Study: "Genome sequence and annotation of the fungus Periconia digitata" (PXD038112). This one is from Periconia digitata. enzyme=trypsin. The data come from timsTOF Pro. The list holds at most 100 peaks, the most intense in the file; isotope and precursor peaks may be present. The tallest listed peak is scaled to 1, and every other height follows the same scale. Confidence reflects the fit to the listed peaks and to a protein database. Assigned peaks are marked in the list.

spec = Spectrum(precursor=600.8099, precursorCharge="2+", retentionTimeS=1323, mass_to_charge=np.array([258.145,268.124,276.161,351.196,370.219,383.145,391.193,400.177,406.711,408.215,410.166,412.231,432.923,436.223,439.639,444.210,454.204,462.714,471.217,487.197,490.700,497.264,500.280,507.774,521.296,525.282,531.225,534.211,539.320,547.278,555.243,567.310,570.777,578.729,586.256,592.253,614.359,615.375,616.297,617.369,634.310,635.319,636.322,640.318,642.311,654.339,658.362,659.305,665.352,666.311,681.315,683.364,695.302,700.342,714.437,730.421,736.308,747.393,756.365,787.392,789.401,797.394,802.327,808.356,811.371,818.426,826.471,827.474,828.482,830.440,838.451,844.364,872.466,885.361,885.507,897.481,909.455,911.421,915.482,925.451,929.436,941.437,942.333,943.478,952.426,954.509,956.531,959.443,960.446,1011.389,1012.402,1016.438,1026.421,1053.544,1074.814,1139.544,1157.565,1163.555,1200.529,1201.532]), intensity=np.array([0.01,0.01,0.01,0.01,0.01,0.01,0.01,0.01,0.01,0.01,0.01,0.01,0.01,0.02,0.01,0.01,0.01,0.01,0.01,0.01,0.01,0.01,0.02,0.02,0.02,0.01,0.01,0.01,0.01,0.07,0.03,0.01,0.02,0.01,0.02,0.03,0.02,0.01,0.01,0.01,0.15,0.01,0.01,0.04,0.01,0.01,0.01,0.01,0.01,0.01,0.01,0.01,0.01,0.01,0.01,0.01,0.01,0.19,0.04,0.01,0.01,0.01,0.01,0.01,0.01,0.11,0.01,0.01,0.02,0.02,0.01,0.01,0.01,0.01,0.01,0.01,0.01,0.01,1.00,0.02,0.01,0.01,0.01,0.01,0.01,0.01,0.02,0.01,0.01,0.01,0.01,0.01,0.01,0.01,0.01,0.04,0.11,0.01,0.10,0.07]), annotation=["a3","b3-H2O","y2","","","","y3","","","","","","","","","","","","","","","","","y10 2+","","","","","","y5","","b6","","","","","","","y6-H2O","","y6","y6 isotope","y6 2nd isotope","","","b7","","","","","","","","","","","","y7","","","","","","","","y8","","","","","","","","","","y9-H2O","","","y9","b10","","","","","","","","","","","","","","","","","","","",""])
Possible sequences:
1. EGVPAISGVDTR (0.99)
Modified residues: none
Share of listed intensity explained: 59%
From protein: Carbamoyl phosphate synthase arginine-specific small chain (PDIGIT_LOCUS10055, A0A9W4XM21)
Taxon: Periconia digitata
Neutral mass: 1199.605 Da